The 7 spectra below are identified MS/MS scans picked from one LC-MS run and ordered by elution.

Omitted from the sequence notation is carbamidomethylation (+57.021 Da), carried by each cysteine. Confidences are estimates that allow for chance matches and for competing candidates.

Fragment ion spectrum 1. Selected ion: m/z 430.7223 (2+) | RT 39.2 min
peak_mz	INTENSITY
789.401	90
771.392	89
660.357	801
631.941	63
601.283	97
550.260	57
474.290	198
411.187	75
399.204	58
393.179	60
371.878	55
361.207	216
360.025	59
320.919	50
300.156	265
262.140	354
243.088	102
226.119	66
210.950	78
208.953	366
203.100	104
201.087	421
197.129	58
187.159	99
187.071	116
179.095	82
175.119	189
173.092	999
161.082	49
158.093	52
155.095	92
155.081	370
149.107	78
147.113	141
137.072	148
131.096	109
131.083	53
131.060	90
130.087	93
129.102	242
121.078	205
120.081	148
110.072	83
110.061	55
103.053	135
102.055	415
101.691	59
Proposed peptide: AEGELVDK
Est. probability: 99%
Identified fragments: 173.092: a_2, 660.357: y_6, 201.087: b_2, 102.055: immonium E, 262.140: y_2, 300.156: internal GEL, 129.102: y_1-H2O, 361.207: y_3, 474.290: y_4, 147.113: y_1, 187.071: internal EG, 130.087: y_1-NH3, 789.401: y_7, 771.392: y_7-H2O

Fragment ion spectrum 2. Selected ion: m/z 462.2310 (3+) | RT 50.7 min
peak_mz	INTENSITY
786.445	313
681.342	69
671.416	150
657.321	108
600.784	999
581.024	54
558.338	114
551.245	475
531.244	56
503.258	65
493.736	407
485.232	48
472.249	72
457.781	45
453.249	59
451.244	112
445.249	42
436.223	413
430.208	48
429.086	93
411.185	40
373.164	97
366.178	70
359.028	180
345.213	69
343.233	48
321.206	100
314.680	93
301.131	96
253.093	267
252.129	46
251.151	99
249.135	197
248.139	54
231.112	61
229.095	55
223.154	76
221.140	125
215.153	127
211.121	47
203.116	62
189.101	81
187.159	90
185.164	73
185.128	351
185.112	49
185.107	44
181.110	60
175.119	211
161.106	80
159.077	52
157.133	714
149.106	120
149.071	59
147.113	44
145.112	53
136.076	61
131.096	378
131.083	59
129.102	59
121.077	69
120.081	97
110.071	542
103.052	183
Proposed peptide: ALVDDGGERPAER
Est. probability: 99%
Identified fragments: 600.784: y_11^2, 157.133: a_2, 551.245: y_10^2, 436.223: y_8^2, 493.736: y_9^2, 185.128: b_2, 175.119: y_1, 657.321: y_12^2, 314.680: y_5^2, 472.249: y_4

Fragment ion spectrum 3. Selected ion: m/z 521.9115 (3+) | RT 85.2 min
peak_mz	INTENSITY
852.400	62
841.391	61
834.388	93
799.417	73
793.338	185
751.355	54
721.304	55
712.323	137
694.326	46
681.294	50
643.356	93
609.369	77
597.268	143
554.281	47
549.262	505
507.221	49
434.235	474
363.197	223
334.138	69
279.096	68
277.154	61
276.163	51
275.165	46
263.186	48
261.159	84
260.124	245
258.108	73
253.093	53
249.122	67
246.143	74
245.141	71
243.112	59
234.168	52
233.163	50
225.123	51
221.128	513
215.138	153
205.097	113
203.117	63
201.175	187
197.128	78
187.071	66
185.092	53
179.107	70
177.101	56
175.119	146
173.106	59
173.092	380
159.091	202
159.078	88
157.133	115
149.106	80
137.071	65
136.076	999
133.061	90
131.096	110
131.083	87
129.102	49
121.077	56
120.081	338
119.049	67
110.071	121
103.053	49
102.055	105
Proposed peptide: LAWHDAGTYDASTR
Est. probability: 99%
Identified fragments: 136.076: immonium Y, 549.262: y_5, 434.235: y_4, 260.124: internal AST, 363.197: y_3, 159.091: immonium W, 175.119: y_1, 597.268: y_11^2, 712.323: y_6, 110.071: immonium H, 157.133: a_2, 834.388: b_8-H2O, 159.078: internal GT, 131.083: internal GT-CO, 279.096: internal YD, 187.071: internal DA, 852.400: b_8, 751.355: b_7, 253.093: internal HD, 276.163: y_2, 681.294: y_12-H2O^2, 694.326: b_6

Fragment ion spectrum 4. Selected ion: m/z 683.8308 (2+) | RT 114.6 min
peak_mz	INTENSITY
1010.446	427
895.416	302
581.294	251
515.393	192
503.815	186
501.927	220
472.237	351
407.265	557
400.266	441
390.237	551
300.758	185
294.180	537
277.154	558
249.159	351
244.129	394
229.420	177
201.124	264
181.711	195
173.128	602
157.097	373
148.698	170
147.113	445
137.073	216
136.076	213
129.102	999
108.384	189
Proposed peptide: GVSLDDAQSFAEK
Est. probability: 99%
Identified fragments: 129.102: a_2, 147.113: y_1, 1010.446: y_9, 244.129: b_3, 157.097: b_2, 472.237: b_5, 895.416: y_8, 581.294: y_5

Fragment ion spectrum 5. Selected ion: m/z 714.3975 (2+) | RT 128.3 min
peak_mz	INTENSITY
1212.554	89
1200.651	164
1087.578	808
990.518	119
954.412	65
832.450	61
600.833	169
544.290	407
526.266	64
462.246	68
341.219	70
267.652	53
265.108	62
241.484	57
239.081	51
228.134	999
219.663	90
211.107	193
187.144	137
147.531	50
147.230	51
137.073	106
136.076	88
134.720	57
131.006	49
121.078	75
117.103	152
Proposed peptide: VQLPGTSQELLSR
Est. probability: 90%
Identified fragments: 228.134: b_2, 1087.578: y_10, 544.290: y_10^2, 211.107: b_2-NH3, 600.833: y_11^2, 1200.651: y_11, 990.518: y_9, 341.219: b_3, 832.450: y_7

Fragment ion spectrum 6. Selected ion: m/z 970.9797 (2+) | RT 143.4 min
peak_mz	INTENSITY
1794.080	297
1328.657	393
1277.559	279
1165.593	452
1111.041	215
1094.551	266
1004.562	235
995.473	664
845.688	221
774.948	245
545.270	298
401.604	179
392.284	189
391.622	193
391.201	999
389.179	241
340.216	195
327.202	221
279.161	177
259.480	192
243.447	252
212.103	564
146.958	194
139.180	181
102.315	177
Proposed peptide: TSNPNVYAVGDIATFPM[+15.9949]K
Est. probability: 90%
Identified fragments: 391.201: y_3, 1165.593: y_11, 1328.657: y_12, 545.270: internal PNVYA, 1094.551: y_10, 327.202: y_3-CH4SO

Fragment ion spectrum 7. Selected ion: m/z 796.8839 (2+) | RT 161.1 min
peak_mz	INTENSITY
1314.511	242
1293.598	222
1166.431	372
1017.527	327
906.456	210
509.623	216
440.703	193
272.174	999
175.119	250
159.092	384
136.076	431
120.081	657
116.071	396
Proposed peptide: WLEM[+15.9949]GYPWEIPR
Est. probability: 90%
Identified fragments: 272.174: y_2, 136.076: immonium Y, 159.092: immonium W, 1017.527: y_8, 175.119: y_1, 1293.598: y_10

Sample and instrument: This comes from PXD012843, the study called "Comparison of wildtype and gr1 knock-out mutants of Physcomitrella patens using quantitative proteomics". The sample material stems from Physcomitrium patens. The peptides come from proteins digested with trypsin. Fragmentation by HCD; spectra measured on Q Exactive.